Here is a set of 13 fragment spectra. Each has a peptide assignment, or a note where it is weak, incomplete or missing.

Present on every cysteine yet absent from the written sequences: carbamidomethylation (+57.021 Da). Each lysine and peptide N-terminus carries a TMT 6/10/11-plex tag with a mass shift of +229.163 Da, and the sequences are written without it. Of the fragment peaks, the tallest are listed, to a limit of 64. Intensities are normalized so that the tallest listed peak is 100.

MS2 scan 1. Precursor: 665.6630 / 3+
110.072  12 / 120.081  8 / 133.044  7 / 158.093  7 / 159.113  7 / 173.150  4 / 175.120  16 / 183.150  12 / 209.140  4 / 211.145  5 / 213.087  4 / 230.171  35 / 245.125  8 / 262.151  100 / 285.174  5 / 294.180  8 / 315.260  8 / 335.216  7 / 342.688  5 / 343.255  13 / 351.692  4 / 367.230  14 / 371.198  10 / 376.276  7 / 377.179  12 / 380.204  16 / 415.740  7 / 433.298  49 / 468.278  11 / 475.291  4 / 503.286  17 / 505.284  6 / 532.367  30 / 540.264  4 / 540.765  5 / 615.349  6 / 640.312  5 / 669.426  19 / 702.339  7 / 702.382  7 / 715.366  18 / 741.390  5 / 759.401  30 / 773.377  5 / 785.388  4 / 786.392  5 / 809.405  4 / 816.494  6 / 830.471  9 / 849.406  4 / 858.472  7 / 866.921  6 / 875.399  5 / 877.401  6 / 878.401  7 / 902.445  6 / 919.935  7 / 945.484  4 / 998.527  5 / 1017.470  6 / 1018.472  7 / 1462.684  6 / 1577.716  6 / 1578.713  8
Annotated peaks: nothing assigned
Best match: none found
Observed mass: 1993.967 Da

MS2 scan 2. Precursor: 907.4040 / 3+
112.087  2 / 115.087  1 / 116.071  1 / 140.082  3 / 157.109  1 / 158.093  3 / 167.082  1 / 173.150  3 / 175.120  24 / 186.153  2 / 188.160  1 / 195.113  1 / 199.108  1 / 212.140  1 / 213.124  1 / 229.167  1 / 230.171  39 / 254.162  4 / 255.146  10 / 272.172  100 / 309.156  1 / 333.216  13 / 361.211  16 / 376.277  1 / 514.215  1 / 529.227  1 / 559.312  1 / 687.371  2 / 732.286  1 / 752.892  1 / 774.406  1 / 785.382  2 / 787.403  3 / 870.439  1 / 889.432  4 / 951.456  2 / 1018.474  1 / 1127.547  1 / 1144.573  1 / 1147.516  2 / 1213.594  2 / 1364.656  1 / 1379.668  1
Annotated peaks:
175.120: y1
272.172: y2
785.382: y7
361.211: b1
559.312: b3
687.371: b4
774.406: b5
889.432: b6
1018.474: b7
1147.516: b8
752.892: b9^2+
157.109: y1-18
158.093: y1-17
254.162: y2-18
255.146: y2-17
951.456: y9-98
787.403: b10-98^2+
333.216: a1
199.108: PT internal
514.215: PTAED internal
529.227: PTQSD internal
112.087: R-17 immonium
230.171: whole tag
Best match: MPTQSDEEKS(ph)PS(ph)PTAEDPR
P(correct): 0.98
Other possibilities: none
Explained intensity: 89%
Cleavages seen: 11 of 18
From protein: Metastasis-associated protein MTA3 (Mta3, Q924K8)
Taxon: Mus musculus
Observed mass: 2719.190 Da

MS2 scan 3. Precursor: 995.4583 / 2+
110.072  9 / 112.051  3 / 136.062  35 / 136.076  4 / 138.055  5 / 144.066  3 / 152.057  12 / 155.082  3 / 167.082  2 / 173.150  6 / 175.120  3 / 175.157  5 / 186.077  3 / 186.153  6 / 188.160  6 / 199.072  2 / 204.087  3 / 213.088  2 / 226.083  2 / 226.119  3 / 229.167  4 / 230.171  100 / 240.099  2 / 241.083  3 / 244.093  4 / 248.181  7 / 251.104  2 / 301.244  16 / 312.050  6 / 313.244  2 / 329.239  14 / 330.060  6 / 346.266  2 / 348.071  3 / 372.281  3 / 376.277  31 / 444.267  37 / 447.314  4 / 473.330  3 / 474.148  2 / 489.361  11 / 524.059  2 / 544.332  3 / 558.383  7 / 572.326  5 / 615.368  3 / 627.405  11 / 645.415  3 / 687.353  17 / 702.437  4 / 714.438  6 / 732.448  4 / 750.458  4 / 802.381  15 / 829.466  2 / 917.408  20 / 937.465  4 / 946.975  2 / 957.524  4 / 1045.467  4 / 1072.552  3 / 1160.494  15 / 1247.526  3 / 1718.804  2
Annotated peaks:
376.277: y1
489.361: y2
329.239: b1
444.267: b2
572.326: b3
687.353: b4
802.381: b5
917.408: b6
1045.467: b7
1160.494: b8
1247.526: b9
558.383: y3-98
645.415: y4-98
732.448: y5-98
301.244: a1
544.332: a3
474.148: DQDD internal
230.171: whole tag
Best match: VDQDDDQDSSS(ph)LK
P(correct): 0.80
Other possibilities: VDQDDDQDSS(ph)SLK [0.20]
From protein: RING finger protein 214 (Rnf214, Q8BFU3)
Taxon: Mus musculus
Observed mass: 1988.902 Da

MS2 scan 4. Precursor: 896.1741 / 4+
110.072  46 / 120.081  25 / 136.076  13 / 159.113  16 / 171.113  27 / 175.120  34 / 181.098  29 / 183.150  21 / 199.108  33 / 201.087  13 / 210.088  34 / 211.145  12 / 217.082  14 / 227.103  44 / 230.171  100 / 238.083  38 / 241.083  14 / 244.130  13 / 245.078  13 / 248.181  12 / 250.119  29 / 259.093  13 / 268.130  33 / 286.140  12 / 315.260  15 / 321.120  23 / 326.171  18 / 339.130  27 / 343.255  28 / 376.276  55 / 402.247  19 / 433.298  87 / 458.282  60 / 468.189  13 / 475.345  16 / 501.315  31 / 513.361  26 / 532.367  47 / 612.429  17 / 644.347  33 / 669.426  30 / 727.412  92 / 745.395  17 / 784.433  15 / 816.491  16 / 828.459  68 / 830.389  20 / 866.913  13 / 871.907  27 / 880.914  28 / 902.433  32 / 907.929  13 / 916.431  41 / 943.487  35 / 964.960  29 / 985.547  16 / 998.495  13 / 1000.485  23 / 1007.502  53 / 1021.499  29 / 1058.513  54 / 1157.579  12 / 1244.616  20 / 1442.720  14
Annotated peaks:
175.120: y1
402.247: y3
501.315: y4
727.412: y6
828.459: y7
943.487: y8
1058.513: y9
1157.579: y10
1244.616: y11
1442.720: y13
343.255: b1
458.282: b2
644.347: b4
745.395: b5
1000.485: b8-98
830.389: b14-98^2+
880.914: b15-98^2+
916.431: b16-98^2+
964.960: b17-98^2+
1021.499: b18-98^2+
315.260: a1
268.130: PTS-18 internal
286.140: PTS internal
326.171: PEV internal
230.171: whole tag
Best match: LDGETAS(ph)DSESRAETAPLPTSVDDTPEVLNR
P(correct): 0.50
Other possibilities: LDGETASDS(ph)ESRAETAPLPTSVDDTPEVLNR [0.20]; LDGET(ph)ASDSESRAETAPLPTSVDDTPEVLNR [0.15]; LDGETASDSES(ph)RAETAPLPTSVDDTPEVLNR [0.15]
From protein: Phosphatidate cytidylyltransferase 2 (Cds2, Q99L43)
Taxon: Mus musculus
Observed mass: 3580.667 Da

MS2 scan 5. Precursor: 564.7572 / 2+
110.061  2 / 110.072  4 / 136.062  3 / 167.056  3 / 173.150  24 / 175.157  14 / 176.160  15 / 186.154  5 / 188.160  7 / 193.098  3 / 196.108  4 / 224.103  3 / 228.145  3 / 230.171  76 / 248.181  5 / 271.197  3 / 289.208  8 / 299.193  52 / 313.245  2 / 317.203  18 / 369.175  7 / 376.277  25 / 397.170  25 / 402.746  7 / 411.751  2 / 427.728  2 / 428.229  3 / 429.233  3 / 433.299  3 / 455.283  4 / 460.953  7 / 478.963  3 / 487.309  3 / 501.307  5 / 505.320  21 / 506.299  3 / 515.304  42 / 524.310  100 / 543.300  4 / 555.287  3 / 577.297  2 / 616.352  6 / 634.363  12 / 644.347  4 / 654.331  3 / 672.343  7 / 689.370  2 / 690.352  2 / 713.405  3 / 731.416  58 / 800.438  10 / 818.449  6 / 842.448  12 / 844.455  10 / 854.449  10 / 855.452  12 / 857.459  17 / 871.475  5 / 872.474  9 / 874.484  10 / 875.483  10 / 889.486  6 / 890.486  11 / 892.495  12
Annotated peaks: nothing assigned
Best match: unidentified
Observed mass: 1127.500 Da

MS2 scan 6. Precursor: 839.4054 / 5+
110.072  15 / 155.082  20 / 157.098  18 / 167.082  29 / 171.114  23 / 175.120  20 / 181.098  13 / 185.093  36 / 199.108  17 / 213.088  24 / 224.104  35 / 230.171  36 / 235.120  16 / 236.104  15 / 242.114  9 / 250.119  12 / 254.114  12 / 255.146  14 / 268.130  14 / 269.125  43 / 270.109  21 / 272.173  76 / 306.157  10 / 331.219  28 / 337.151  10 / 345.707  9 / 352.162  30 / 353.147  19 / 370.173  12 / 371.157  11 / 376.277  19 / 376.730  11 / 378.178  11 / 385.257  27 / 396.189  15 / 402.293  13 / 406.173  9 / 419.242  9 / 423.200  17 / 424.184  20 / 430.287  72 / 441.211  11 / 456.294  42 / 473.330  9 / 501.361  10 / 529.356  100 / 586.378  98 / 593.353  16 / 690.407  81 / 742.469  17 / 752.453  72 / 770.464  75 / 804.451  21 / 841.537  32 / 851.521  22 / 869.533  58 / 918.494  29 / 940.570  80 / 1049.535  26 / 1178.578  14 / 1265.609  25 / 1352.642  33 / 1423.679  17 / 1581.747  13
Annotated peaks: nothing assigned
Best match: no reliable match
Observed mass: 4191.991 Da

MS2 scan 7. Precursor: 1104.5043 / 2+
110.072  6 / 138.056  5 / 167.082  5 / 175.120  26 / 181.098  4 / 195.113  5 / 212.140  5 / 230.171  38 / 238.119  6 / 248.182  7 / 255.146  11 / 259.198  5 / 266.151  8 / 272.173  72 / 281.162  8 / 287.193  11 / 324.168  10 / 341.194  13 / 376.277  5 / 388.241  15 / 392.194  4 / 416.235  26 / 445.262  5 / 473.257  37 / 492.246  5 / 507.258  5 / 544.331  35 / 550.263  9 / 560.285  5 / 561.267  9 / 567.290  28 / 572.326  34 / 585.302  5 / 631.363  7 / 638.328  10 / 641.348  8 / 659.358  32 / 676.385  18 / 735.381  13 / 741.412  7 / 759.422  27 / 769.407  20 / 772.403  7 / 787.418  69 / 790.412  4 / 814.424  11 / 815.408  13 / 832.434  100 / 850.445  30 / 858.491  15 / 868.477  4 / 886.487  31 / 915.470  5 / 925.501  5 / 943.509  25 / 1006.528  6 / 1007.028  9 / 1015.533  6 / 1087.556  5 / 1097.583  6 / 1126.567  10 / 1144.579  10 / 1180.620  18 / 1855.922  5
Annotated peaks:
175.120: y1
272.173: y2
287.193: b1
416.235: b2
473.257: b3
572.326: b4
659.358: b5
787.418: b6
886.487: b7
943.509: b8
1097.583: b10
255.146: y2-17
341.194: y3-98
567.290: y5-98
638.328: y6-98
735.381: y7-98
832.434: y8-98
641.348: b5-18
769.407: b6-18
868.477: b7-18
925.501: b8-18
1180.620: b11-98
259.198: a1
388.241: a2
445.262: a3
544.331: a4
631.363: a5
759.422: a6
858.491: a7
195.113: PP internal
266.151: PPA internal
492.246: PPAPE internal
230.171: whole tag
Best match: GEGVSQVGPGT(ph)PPAPES(ph)PR
P(correct): 0.99
Other possibilities: none
Explained intensity: 76%
Cleavages seen: 11 of 18
From protein: 182 kDa tankyrase-1-binding protein (Tnks1bp1, P58871)
Taxon: Mus musculus
Observed mass: 2206.994 Da

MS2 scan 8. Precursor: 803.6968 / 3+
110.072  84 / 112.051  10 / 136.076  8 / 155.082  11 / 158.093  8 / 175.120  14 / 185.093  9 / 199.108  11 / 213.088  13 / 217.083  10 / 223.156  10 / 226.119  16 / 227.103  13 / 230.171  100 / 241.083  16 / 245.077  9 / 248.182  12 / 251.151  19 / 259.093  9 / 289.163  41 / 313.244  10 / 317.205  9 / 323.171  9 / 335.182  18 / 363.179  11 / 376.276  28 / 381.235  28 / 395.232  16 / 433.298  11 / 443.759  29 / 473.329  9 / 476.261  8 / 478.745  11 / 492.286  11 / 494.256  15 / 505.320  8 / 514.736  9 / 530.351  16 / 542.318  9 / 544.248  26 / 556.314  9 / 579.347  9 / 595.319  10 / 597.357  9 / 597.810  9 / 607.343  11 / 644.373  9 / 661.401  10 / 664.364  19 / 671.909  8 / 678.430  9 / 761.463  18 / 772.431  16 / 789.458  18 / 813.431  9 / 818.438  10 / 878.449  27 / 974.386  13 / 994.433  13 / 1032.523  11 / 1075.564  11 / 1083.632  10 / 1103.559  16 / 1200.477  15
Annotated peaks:
175.120: y1
289.163: y3
661.401: b3
789.458: b4
395.232: b4^2+
443.759: b5^2+
492.286: b6^2+
556.314: b7^2+
158.093: y1-17
544.248: y6-98
974.386: y10-98
1200.477: y12-98
644.373: b3-17
772.431: b4-17
761.463: a4
323.171: QPP internal
230.171: whole tag
Best match: RFQQPPQPEGEEDAS(ph)DGGR
P(correct): 0.99
Other possibilities: none
Explained intensity: 36%
Cleavages seen: 7 of 18
From protein: RNA cytosine C(5)-methyltransferase NSUN2 (Nsun2, Q1HFZ0)
Taxon: Mus musculus
Observed mass: 2408.069 Da

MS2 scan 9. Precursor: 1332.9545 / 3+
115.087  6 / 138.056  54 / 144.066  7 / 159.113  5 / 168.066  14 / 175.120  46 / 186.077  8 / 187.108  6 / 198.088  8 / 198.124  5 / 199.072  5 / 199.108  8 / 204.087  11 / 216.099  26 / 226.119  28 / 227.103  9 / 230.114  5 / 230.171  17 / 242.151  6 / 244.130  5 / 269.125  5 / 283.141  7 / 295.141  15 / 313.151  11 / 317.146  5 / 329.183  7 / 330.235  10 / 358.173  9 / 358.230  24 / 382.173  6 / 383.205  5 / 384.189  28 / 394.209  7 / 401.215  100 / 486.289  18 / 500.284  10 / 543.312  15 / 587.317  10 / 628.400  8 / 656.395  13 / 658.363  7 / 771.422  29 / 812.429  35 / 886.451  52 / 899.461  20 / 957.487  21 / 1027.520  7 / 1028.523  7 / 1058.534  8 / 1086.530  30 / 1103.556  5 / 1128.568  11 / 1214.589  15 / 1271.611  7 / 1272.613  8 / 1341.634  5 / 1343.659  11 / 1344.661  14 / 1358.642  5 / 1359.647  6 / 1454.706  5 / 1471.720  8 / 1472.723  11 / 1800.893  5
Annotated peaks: nothing assigned
Best match: unknown
Observed mass: 3995.842 Da

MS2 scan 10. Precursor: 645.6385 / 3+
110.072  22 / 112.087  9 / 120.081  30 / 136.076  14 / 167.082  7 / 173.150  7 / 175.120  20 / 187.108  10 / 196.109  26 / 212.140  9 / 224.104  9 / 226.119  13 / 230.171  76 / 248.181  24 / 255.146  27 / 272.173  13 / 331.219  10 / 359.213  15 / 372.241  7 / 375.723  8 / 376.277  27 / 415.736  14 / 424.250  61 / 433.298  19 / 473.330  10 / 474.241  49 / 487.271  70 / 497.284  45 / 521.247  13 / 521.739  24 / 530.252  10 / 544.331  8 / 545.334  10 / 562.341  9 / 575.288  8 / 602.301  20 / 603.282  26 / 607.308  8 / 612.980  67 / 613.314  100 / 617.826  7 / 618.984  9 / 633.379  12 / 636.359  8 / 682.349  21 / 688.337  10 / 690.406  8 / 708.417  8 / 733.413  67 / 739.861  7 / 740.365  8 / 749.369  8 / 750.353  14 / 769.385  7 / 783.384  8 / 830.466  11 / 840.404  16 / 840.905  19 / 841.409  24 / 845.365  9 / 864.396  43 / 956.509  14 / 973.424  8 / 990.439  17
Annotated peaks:
175.120: y1
272.173: y2
497.284: y4
375.723: y6^2+
424.250: y7^2+
359.213: b1
474.241: b2
602.301: b3
749.369: b4
864.396: b5
255.146: y2-17
636.359: y5-17
733.413: y6-17
830.466: y7-17
415.736: y7-17^2+
487.271: y9-98^2+
682.349: y12-98^2+
739.861: y13-98^2+
990.439: b7-98
783.384: b12-98^2+
331.219: a1
612.980: prec-98^3+
226.119: PQ internal
112.087: R-17 immonium
120.081: F immonium
230.171: whole tag
613.314: prec-98^3+ isotope
740.365: y13-98^2+ isotope
Best match: EDQFN(deam)GS(ph)PPRPQPR
P(correct): 0.60
Other possibilities: EDQ(deam)FNGS(ph)PPRPQPR [0.35]
From protein: Protein virilizer homolog (Virma, A2AIV2)
Taxon: Mus musculus
Observed mass: 1933.894 Da

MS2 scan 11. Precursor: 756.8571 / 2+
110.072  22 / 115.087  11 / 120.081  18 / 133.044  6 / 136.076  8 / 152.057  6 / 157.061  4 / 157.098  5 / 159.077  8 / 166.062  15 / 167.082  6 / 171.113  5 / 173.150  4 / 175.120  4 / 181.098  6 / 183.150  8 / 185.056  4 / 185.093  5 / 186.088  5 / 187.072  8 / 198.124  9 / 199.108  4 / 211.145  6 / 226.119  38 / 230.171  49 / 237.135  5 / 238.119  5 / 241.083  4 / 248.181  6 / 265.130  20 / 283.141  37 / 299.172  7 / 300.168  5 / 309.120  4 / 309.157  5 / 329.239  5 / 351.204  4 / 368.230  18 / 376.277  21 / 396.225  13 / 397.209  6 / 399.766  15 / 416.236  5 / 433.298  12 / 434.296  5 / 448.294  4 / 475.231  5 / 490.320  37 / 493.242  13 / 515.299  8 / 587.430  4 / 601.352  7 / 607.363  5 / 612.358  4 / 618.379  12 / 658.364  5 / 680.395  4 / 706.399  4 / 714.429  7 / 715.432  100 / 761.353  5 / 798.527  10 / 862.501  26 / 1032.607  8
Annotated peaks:
376.277: y1
490.320: y2
618.379: y3
715.432: y4
862.501: y5
601.352: y3-17
120.081: F immonium
230.171: whole tag
Best match: S(ph)SS(ph)FPQNK
P(correct): 0.40
Other possibilities: S(ph)S(ph)SFPQNK [0.25]; SS(ph)S(ph)FPQNK [0.20]
Observed mass: 1511.700 Da

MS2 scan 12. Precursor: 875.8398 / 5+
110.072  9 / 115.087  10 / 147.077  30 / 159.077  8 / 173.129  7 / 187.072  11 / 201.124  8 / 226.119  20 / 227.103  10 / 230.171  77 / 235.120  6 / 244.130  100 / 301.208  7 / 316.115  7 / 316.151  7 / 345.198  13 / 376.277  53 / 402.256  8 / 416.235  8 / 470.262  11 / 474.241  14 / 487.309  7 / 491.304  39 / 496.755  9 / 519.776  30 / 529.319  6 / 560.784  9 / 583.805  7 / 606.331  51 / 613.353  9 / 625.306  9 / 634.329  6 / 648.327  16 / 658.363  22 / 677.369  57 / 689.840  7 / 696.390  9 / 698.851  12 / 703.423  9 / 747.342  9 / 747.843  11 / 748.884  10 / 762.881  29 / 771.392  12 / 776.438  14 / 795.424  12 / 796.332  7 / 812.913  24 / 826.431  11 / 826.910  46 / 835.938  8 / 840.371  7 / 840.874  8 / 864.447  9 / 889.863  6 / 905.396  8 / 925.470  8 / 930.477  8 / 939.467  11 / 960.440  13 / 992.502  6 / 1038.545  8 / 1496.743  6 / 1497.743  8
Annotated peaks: nothing assigned
Best match: no peptide assigned
Observed mass: 4374.163 Da

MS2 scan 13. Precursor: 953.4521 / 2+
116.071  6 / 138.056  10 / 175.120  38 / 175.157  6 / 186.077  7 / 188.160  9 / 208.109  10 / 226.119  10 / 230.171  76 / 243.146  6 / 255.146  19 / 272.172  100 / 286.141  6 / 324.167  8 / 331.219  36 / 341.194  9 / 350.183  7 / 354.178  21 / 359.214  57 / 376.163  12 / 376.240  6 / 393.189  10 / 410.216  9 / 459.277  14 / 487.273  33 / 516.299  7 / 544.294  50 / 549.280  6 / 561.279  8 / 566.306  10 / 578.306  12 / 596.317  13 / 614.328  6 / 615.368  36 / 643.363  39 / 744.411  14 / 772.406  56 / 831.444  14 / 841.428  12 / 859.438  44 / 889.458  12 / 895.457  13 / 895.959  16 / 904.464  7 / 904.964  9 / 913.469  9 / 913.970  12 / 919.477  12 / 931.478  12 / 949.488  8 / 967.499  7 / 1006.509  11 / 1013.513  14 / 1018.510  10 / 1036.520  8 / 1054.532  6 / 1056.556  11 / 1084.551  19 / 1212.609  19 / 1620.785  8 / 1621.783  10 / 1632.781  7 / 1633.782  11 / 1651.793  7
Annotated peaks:
175.120: y1
272.172: y2
359.214: b1
487.273: b2
544.294: b3
643.363: b4
772.406: b5
859.438: b6
1013.513: b8
1084.551: b9
1212.609: b10
255.146: y2-17
341.194: y3-98
596.317: y6-98
949.488: y10-98
1036.520: y11-98
841.428: b6-18
331.219: a1
459.277: a2
516.299: a3
615.368: a4
744.411: a5
831.444: a6
1056.556: a9
904.464: prec-98^2+
226.119: QP internal
286.141: GVE internal
354.178: PGAQ internal
230.171: whole tag
904.964: prec-98^2+ isotope
Best match: EQGVESPGAQPASS(ph)PR
P(correct): 0.99
Other possibilities: none
Explained intensity: 72%
Cleavages seen: 11 of 15
From protein: Alpha-taxilin (Txlna, Q6PAM1)
Taxon: Mus musculus
Observed mass: 1904.890 Da

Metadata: The sample under study is from Mus musculus. The study examines signaling changes underlying beta-cell dysfunction in obese diabetic db/db mice and their recovery toward a normal phenotype when moved from a hyperglycemic to a euglycemic environment. Pancreatic islets from db/db and wild-type mice were profiled by TMT-based quantitative phosphoproteomics and sialylated N-glycopeptide proteomics.